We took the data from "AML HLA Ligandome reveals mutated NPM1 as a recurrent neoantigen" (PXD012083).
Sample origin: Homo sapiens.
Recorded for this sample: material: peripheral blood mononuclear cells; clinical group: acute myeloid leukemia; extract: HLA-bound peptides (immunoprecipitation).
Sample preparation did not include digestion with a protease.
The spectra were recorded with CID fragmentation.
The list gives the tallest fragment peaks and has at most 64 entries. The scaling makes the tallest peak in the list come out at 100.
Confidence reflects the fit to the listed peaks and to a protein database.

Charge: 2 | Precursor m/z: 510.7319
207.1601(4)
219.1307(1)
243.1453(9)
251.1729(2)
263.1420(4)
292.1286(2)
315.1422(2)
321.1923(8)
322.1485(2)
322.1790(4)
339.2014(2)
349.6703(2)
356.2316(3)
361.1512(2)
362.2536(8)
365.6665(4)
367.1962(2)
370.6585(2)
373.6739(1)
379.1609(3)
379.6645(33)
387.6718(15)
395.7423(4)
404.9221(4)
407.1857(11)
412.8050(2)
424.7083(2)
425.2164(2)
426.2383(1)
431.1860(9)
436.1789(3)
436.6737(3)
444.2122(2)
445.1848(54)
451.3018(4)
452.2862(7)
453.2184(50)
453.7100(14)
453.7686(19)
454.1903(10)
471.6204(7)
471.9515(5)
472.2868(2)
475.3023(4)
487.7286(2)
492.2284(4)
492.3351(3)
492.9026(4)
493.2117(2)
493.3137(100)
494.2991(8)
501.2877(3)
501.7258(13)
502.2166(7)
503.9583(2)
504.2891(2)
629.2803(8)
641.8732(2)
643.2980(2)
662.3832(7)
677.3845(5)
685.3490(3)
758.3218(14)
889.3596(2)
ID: DGYRHEML
Chance of being right: 99%
Mods: none
Elemental formula: C43H65N13O14S
Theoretical neutral mass: 1019.4495 Da
Mass error: -0.2 ppm
Intensity explained: 39%
Cleavages seen: 6 of 7
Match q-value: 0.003
Protein: 6-phosphogluconate dehydrogenase, decarboxylating (PGD, P52209)
Organism: Homo sapiens
Residues the ladder does not order: R4-H5
Assignments:
263.1420	y2
315.1422	b5^2
370.6585	b6-18^2
379.6645	b6^2
424.7083	y6^2
436.1789	b7-18^2
436.6737	b7-17^2
444.2122	y7-18^2
445.1848	b7^2
453.2184	y7^2
501.7258	precursor-18^2
502.2166	precursor-17^2
629.2803	b5
685.3490	y5
758.3218	b6
889.3596	b7